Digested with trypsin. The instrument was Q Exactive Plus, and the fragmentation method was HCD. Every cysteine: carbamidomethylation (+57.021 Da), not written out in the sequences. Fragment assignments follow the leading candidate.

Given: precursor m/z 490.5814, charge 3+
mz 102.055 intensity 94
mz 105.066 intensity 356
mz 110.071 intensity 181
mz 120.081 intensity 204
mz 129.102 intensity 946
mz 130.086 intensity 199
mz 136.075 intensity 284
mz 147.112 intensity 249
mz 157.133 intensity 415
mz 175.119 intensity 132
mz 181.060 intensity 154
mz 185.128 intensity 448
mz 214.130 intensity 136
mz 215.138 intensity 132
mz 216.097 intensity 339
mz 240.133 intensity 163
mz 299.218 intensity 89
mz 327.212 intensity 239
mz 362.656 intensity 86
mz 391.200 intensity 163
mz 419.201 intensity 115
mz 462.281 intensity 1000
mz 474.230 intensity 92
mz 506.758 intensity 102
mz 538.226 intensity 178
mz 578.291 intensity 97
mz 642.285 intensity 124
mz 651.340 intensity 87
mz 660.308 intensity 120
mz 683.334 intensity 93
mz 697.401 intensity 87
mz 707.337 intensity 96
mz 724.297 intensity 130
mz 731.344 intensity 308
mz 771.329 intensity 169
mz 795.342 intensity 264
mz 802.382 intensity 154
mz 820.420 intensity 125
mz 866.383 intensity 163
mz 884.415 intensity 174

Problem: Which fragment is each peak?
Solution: y1 +K 147.112 | y5 642.285 | y6 +E 771.329 | y7 +L 884.415 | y8^2 +K 506.758 | b2 +SQ 216.097 | y1-H2O 129.102 | y1-NH3 130.086 | y5-CH4SO 578.291 | y6-CH4SO 707.337 | y7-CH4SO 820.420 | y11-NH3^2 683.334 | immonium E 102.055 | immonium Y 136.075

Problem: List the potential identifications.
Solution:
* SQIEKLEYNM[Oxidation]AK - high

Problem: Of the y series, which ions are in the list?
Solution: y1, y5, y6, y7 and y8.